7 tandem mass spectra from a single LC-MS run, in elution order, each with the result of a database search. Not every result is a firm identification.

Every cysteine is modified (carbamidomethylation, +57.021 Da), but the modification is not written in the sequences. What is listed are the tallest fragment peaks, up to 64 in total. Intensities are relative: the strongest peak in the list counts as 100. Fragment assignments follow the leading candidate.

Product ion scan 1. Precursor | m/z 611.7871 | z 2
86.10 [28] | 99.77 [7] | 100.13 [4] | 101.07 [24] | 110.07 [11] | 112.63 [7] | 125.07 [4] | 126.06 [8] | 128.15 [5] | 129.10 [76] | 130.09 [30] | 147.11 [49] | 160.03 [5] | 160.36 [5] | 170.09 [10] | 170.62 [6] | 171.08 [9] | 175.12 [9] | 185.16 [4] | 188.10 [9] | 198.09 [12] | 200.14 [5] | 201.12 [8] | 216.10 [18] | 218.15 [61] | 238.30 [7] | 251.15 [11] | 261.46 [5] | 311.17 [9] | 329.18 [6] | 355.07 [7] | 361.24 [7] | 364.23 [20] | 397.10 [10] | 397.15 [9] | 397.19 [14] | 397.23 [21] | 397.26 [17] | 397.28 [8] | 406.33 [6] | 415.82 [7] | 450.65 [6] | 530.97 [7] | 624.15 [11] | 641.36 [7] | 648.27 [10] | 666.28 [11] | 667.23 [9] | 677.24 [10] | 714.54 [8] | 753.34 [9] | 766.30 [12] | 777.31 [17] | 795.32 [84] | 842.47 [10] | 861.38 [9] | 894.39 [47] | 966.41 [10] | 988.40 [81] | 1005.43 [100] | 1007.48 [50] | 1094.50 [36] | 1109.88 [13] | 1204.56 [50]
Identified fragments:
y1 +K: 147.11
y2 +A: 218.15
y6: 666.28
y7 +E: 795.32
y8 +V: 894.39
y9 +L: 1007.48
y10 +S: 1094.50
b2 +QS: 216.10
b3 +L: 329.18
b9: 1005.43
y1-H2O: 129.10
y1-NH3: 130.09
y2-H2O: 200.14
y2-NH3: 201.12
y6-H2O: 648.27
y7-H2O: 777.31
b2-H2O: 198.09
b3-H2O: 311.17
b9-NH3: 988.40
a1: 101.07
a2: 188.10
immonium L/I: 86.10
immonium H: 110.07
Putative peptide: QSLVESSHDAK and a sodium ion in place of a proton (+21.982 Da), position not fixed by the fragments (0.90)

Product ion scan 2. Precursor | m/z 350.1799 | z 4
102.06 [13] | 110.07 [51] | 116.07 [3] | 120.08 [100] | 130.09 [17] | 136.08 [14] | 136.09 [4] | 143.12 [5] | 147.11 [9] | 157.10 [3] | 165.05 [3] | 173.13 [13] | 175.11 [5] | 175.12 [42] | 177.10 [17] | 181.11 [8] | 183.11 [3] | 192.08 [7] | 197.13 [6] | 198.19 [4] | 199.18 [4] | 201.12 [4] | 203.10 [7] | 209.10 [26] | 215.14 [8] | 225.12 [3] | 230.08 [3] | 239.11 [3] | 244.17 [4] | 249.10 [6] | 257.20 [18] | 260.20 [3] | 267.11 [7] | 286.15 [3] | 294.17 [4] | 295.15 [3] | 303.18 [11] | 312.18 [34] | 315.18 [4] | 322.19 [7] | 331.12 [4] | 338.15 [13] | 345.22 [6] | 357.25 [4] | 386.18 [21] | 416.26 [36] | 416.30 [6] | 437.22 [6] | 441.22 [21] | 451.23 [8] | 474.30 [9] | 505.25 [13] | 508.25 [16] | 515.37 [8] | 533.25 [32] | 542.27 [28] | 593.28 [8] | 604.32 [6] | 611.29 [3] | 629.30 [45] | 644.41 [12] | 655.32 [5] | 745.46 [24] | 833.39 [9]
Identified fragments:
y1 +R: 175.12
y2 +H: 312.18
y3 +E: 441.22
y4 +T: 542.27
y5 +S: 629.30
y7 +GF: 833.39
b3 +LAH: 322.19
b4 +E: 451.23
y2-H2O: 294.17
y2-NH3: 295.15
y5-H2O: 611.29
internal AH-CO: 181.11
internal AH: 209.10
internal HE-CO: 239.11
internal HE-H2O: 249.10
internal HE: 267.11
internal AHE: 338.15
internal HELG: 437.22
immonium E: 102.06
immonium H: 110.07
immonium F: 120.08
Putative peptide: LAHELGFSTEHR as its M+1 isotope (0.99)
Theoretical neutral mass: 1395.6895 Da
Bonds covered: 8 of 11
Stretches of unproven order: L1-H3, G6-F7

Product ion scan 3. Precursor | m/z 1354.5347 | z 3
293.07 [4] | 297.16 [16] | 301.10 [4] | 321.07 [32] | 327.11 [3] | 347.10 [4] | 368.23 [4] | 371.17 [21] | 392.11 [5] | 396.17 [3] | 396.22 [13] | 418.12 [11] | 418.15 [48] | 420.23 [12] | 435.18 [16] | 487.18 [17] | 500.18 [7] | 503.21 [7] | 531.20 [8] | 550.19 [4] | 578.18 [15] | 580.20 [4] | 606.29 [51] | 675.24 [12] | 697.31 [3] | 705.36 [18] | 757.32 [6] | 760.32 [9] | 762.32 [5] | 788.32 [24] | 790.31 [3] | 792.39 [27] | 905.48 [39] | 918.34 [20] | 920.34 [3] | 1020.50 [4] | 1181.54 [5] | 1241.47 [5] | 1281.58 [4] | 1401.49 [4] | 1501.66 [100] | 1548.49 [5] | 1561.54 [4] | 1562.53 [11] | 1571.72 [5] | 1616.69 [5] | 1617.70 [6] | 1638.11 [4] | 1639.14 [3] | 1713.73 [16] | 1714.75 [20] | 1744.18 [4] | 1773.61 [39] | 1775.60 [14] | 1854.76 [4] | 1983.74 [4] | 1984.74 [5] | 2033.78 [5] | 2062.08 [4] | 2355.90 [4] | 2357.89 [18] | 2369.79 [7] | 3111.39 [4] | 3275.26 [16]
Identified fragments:
y3 +CIK: 420.23
y5 +GE: 606.29
y6 +V: 705.36
y7 +S: 792.39
y8 +L: 905.48
y9 +D: 1020.50
y11 +TC: 1281.58
y13 +GY: 1501.66
y14 +N[+0.9840]: 1616.69
y15 +P: 1713.73
b3 +WAC: 418.15
b4 +C: 578.18
b5 +P: 675.24
b6 +I: 788.32
a4: 550.19
a6: 760.32
internal CC-CO: 293.07
internal PQA: 297.16
internal CC: 321.07
internal GEC: 347.10
internal CPI: 371.17
internal ACC: 392.11
internal PQAV: 396.22
internal CCP: 418.12
internal CCPI: 531.20
y14 iso1: 1617.70
Putative peptide: WACCPIPQAVCCSDGEHCCPN[+0.9840]GYTCDLSVGECIK (0.90)
Theoretical neutral mass: 4060.5745 Da
Error: +1.9 ppm
Bonds covered: 14 of 33
Stretches of unproven order: W1-C3, P7-C19, G22-Y23, T24-C25, G30-E31, C32-K34

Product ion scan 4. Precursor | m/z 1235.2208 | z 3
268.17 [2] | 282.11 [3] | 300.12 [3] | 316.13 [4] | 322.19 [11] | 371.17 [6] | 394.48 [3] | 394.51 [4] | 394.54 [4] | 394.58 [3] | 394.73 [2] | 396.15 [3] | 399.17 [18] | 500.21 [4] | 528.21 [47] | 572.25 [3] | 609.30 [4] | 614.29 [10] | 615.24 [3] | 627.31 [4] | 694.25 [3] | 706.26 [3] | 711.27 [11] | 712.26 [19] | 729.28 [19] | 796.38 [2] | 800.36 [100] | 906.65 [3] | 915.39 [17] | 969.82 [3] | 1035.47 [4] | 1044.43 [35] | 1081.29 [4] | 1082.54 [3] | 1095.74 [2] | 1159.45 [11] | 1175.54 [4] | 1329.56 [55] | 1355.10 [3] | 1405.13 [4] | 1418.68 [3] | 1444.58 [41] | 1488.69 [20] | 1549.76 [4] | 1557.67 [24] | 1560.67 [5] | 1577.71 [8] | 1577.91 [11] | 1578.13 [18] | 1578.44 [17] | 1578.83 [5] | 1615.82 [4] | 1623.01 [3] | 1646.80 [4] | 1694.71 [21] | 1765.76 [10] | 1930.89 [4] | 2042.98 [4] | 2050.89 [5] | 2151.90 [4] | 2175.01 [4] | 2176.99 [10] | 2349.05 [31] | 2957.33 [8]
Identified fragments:
y2 +FR: 322.19
y4 +YE: 614.29
y6 +GE: 800.36
y7 +N[+0.9840]: 915.39
y8 +E: 1044.43
y9 +D: 1159.45
y11 +GL: 1329.56
y12 +D: 1444.58
y13 +I: 1557.67
y14 +H: 1694.71
y15 +A: 1765.76
y21: 2349.05
b6: 729.28
y28-H2O: 2957.33
b3-NH3: 282.11
b4-H2O: 396.15
b6-H2O: 711.27
b6-NH3: 712.26
internal PAV: 268.17
internal SPD: 300.12
internal WE: 316.13
internal PDW: 399.17
internal PDWE: 528.21
Putative peptide: NSPDWEPAVSGNTPVTGTQAHIDGLDEN[+0.9840]GEYEFR (0.90)
Theoretical neutral mass: 3702.6346 Da
Error: +1.6 ppm
Bonds covered: 13 of 33
Stretches of unproven order: N1-E6, P7-T13, P14-Q19, G24-L25, G29-E30, Y31-E32, F33-R34

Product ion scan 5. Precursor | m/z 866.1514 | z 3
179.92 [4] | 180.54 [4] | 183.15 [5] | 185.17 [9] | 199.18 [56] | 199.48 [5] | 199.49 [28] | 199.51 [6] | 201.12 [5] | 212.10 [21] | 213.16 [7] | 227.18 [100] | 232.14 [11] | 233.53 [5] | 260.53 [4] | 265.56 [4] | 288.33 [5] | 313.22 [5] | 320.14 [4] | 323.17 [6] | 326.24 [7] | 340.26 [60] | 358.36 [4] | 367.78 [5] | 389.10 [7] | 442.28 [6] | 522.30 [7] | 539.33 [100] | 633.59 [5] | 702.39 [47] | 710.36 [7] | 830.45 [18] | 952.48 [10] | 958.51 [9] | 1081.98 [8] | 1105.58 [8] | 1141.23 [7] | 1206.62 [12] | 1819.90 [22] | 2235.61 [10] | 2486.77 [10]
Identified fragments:
y2 +GR: 232.14
y4 +PL: 442.28
y5 +P: 539.33
y6 +Y: 702.39
y7 +Q: 830.45
y8 +Q: 958.51
y9 +F: 1105.58
y10 +T: 1206.62
b2 +IL: 227.18
b3 +L: 340.26
y5-NH3: 522.30
a2: 199.18
internal LV-CO: 185.17
internal PN: 212.10
internal LV: 213.16
internal LLV: 326.24
internal PNKPLC: 710.36
Putative peptide: ILLVPNKPLCLETFQQYPPLGR (0.90)
Theoretical neutral mass: 2595.4247 Da
Error: +3.0 ppm
Bonds covered: 10 of 21
Stretches of unproven order: V4-E12, P19-L20, G21-R22

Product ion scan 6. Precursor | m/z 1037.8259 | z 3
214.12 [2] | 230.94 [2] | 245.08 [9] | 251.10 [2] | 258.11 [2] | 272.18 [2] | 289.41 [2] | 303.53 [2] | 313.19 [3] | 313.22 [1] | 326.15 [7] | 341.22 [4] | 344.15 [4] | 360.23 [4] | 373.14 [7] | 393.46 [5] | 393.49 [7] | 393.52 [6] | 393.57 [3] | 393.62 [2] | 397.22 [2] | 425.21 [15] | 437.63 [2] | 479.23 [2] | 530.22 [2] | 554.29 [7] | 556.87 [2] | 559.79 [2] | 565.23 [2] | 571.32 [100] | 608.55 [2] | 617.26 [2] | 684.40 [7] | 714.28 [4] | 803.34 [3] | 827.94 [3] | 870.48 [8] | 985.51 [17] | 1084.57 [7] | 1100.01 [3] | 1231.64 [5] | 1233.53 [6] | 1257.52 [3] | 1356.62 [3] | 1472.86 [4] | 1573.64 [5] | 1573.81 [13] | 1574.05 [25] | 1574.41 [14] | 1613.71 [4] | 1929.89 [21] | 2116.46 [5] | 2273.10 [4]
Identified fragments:
y3 +NVK: 360.23
y5 +PN: 571.32
y6 +I: 684.40
y7 +W: 870.48
y8 +D: 985.51
y9 +V: 1084.57
y10 +F: 1231.64
b3 +EVD: 344.15
y5-NH3: 554.29
b6-H2O: 714.28
b14-NH3: 1613.71
internal NV: 214.12
internal DE: 245.08
internal SY: 251.10
internal EQ: 258.11
internal PNN: 326.15
internal DEQ: 373.14
internal PNNV: 425.21
Putative peptide: EVDEQMLNVQN[+0.9840]KNSSYFVDWIPNNVK (0.30); or EVDEQMLN[+0.9840]VQNKNSSYFVDWIPNNVK (0.25); or EVDEQMLNVQNKN[+0.9840]SSYFVDWIPNNVK (0.20); or EVDEQMLNVQ[+0.9840]NKNSSYFVDWIPNNVK (0.05)

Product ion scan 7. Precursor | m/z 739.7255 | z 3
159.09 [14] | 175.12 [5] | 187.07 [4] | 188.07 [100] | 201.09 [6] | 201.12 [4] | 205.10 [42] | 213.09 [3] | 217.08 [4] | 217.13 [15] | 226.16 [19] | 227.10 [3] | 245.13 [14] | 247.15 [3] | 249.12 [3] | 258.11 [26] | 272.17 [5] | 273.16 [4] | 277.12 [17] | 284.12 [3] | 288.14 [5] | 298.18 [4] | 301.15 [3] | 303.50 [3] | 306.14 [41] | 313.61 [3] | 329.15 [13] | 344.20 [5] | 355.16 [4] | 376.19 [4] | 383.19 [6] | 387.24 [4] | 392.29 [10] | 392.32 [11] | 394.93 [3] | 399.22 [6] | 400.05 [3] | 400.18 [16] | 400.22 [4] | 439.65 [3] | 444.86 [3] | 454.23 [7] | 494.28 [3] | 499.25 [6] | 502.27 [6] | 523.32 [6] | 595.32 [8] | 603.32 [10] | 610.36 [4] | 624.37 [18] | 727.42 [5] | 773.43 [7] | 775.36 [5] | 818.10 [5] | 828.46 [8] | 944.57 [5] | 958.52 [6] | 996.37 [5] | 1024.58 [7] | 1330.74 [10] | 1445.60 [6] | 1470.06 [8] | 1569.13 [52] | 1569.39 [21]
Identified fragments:
y1 +W: 205.10
y2 +T: 306.14
y5 +PTV: 603.32
y7 +PK: 828.46
b3 +AGE: 258.11
b4 +A: 329.15
b5 +A: 400.18
b6 +V: 499.25
b8 +FE: 775.36
y2-H2O: 288.14
a4: 301.15
internal PTV: 298.18
internal PFV: 344.20
internal VFE: 376.19
internal PTVT: 399.22
internal PFVAS: 502.27
internal PKPTV: 523.32
internal PKPTVT: 624.37
immonium W: 159.09
Putative peptide: AGEAAVFEIPFVASPKPTVTW (0.90)
Theoretical neutral mass: 2216.1518 Da
Error: +1.3 ppm
Bonds covered: 9 of 20
Stretches of unproven order: A1-E3, F7-E8, I9-S14, P15-K16, P17-V19

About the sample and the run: In terms of species, the sample is from Schistosoma mansoni. The sample: material: esophageal fragment; time: adult, 45 days after mouse infection. The peptides come from proteins digested with trypsin.